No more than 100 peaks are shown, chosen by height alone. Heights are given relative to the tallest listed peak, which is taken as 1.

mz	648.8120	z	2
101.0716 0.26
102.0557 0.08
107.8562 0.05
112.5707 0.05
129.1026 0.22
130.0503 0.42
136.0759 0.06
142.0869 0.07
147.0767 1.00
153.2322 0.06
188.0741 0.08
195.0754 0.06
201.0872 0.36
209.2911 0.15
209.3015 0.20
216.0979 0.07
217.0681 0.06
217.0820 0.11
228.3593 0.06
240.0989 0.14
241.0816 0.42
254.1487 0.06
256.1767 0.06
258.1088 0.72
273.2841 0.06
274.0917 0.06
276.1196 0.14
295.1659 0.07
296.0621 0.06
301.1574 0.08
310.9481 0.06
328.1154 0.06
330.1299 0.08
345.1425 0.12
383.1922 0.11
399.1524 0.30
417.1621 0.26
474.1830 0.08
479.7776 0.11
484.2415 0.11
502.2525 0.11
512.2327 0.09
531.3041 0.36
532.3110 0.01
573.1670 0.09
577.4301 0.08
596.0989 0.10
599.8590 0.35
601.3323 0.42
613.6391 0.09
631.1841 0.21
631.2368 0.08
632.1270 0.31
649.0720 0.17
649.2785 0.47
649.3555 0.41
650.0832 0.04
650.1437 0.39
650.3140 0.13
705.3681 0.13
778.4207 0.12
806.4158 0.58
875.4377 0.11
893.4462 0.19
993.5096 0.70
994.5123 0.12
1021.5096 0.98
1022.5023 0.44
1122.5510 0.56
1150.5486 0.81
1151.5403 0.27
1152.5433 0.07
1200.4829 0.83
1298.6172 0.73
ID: RVFQSSTSQEQ
P(correct): 0.99
Not ruled out: none
Elemental formula: C53H85N17O21 | Intensity explained: 45% | Cleavages seen: 7 of 10 | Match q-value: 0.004 | Neutral mass: 1295.609 Da | Order not fixed by the main ion series: R1-V2, F3-Q4
Assigned peaks: 147.0767 [y1], 1021.5096 [b9], 1150.5486 [b10], 258.1088 [y2-18], 993.5096 [a9], 806.4158 [b7], 1122.5510 [a10], 130.0503 [y1-17], 531.3041 [b4], 101.0716 [immonium Q], 893.4462 [b8], 276.1196 [y2], 705.3681 [b6], 778.4207 [a7], 994.5123 [a9 isotope], 345.1425 [SQE internal], 875.4377 [b8-18], 502.2525 [b9-18^2+], 301.1574 [b5-17^2+], 474.1830 [y4-17], 102.0557 [immonium E], 256.1767 [b2], 532.3110 [b4 isotope]

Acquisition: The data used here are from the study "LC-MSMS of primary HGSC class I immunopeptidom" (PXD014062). The sample was obtained from Homo sapiens. Conditions of this sample: material: ovarian tumor tissue; clinical group: high-grade serous ovarian carcinoma; extract: MHC class I immunoprecipitated peptides (W6/32). Data were acquired on peptides that had not been treated with a protease. What were the spectra measured on? Q Exactive HF.